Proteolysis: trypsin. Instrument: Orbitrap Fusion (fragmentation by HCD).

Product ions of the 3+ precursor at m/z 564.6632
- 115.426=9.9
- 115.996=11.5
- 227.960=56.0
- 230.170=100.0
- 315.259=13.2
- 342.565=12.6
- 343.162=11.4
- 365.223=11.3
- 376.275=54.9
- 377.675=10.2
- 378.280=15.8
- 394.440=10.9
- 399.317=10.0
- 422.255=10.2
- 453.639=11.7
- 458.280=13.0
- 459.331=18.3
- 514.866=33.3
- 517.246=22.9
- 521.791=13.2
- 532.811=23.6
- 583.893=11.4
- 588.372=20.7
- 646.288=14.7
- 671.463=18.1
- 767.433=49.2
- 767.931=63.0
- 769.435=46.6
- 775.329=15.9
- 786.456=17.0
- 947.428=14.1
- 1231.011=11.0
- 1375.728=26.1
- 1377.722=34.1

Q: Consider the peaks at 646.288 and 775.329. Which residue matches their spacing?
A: The gap is 129.041, which matches glutamate (E), residue mass 129.043.

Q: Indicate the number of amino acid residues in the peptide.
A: 9 amino acid residues.

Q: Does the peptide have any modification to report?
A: Yes. To be listed: a TMT 6/10/11-plex tag on the N-terminus, a TMT 6/10/11-plex tag on K8 and a TMT 6/10/11-plex tag on K9.

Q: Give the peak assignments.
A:
  376.275 y1+
  459.331 y4++
  588.372 y6++
  517.246 b3+
  646.288 b4+
  775.329 b5+
  230.170 intact tag

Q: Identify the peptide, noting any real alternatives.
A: (+229.16)-DGDEEALK(+229.16)K(+229.16) - 95%

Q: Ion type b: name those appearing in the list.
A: b3, b4 and b5.

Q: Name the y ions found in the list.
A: y1, y4 and y6.

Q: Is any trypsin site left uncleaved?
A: 1, namely after K8.

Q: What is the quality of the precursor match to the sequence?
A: The calculated m/z equals 564.6643; accordingly, the error equals -1.9 ppm.